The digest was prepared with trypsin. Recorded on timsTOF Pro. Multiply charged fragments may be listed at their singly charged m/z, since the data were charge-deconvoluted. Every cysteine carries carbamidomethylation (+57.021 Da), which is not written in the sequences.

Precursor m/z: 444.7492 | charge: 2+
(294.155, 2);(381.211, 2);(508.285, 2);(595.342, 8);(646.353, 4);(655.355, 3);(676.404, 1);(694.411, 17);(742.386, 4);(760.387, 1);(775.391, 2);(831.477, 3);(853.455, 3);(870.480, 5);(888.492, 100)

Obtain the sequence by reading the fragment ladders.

The precursor is at m/z 444.7492, its charge is 2+, and its neutral mass is 887.484 Da.

Starting from water plus a proton (19.018), the y series reads from the C-terminus:
y? 381.211: +362.193 = an unassigned stretch
y? 595.342: +214.131 = a mass that would fit L/I + T
y? 694.411: +99.069 = V
y? 831.477: +137.066 = H
What remains between the final y ion and the whole peptide (MH+)? 57.01 = G

Beginning at a proton (1.007), read the b ions from the N-terminus:
b? 294.155: +293.148 = a mass that would fit H + R
b? 508.285: +214.130 = a mass that would fit L/I + T
b? 655.355: +147.070 = F
b? 742.386: +87.031 = S
MH+ - H2O - last b ion: 128.09 = K

Sequence with mass gaps: GHV(214.130 Da)FSK.

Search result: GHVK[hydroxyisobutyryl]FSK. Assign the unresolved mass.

- K[hydroxyisobutyryl]: calculated 214.132, observed 214.130
The peptide's calculated mass is 887.487 Da.

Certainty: highly likely
Peak assignments:
381.211,y3
595.342,y4
694.411,y5
831.477,y6
294.155,b3
508.285,b4
655.355,b5
742.386,b6
676.404,y5-H2O
888.492,prec